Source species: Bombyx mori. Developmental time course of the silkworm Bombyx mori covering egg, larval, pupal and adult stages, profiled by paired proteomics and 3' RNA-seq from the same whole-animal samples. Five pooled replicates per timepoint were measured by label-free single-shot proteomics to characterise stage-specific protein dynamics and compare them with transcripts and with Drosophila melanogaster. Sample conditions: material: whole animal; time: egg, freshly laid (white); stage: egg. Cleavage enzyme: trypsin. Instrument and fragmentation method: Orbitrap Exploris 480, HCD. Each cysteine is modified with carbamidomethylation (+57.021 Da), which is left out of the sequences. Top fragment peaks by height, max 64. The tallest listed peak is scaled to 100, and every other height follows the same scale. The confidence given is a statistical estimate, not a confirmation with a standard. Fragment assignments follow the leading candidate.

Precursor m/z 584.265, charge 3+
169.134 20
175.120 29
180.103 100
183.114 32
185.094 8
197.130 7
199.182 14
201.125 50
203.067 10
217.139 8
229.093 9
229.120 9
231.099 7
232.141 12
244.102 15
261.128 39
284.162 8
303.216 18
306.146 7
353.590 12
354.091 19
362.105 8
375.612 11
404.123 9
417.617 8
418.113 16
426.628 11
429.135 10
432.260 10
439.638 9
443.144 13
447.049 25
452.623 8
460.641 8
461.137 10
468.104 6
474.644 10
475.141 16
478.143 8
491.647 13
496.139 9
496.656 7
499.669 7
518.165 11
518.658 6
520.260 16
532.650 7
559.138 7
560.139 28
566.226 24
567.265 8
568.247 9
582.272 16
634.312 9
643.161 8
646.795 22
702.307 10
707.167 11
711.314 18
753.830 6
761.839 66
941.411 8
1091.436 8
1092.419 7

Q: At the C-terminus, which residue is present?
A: Arginine, written R.

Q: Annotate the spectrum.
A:
* 175.120 = y1
* 303.216 = y2
* 432.260 = y3
* 582.272 = y9++
* 646.795 = y10++
* 711.314 = y11++
* 761.839 = y12++
* 229.120 = b2
* 702.307 = y11-H2O++
* 201.125 = a2

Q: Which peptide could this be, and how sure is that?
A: {"EVTEEERDESDEKR": "99%"}

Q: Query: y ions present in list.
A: y1, y2, y3, y9, y10, y11 and y12.

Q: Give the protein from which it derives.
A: STI1 domain-containing protein (101742938, A0A8R2AL80), residues 109 to 122.

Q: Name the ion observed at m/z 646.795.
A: Peak m/z 646.795 -> y10++: the last 10 residues (EERDESDEKR), charge 2+.